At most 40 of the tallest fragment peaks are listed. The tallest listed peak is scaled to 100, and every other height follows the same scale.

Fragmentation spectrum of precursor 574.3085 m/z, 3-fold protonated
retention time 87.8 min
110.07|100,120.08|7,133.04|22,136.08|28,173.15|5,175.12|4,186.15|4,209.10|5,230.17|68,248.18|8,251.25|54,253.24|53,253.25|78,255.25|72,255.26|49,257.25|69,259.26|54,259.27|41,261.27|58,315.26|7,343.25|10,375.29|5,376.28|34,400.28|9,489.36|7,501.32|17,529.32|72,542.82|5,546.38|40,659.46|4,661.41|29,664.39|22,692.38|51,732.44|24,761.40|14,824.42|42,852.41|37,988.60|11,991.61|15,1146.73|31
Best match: [TMT6plex]-LGEYC[Carbamidomethyl]HAN[Deamidated]GIK[TMT6plex]
Confidence in the match: secure
Modifications: a TMT 6/10/11-plex tag on the N-terminus, carbamidomethylation on C5, deamidation on N8 and a TMT 6/10/11-plex tag on K11 | Monoisotopic mass: 1719.9020 Da | Precursor error: +1.0 ppm | Intensity explained: 49% | Taxon: Mytilus galloprovincialis | Precursor neutral mass: 1719.904 Da | Residues the ladder does not order: none
Peak identities:
110.07|100 imm(H),120.08|7 unassigned,133.04|22 imm(C(cam)),136.08|28 imm(Y),173.15|5 unassigned,175.12|4 unassigned,186.15|4 unassigned,209.10|5 unassigned,230.17|68 tag ion,248.18|8 unassigned,251.25|54 unassigned,253.24|53 unassigned,253.25|78 unassigned,255.25|72 unassigned,255.26|49 unassigned,257.25|69 unassigned,259.26|54 unassigned,259.27|41 unassigned,261.27|58 unassigned,315.26|7 a(1),343.25|10 b(1),375.29|5 unassigned,376.28|34 y(1),400.28|9 b(2),489.36|7 y(2),501.32|17 a(3),529.32|72 b(3),542.82|5 unassigned,546.38|40 y(3),659.46|4 unassigned,661.41|29 y(4),664.39|22 a(4),692.38|51 b(4),732.44|24 y(5),761.40|14 unassigned,824.42|42 a(5),852.41|37 b(5),988.60|11 unassigned,991.61|15 unassigned,1146.73|31 unassigned

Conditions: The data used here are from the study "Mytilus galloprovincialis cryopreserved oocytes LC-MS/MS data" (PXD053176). Sample source (organism): Mytilus galloprovincialis. The sample: material: oocytes; multiplexed conditions: seawater control, DMSO 1.5 M, ethylene glycol 1.5 M, each cryoprotectant with flash freezing or monitored slow freezing; fraction: 4. The protease here was trypsin. The instrument in this experiment was LTQ Orbitrap Elite.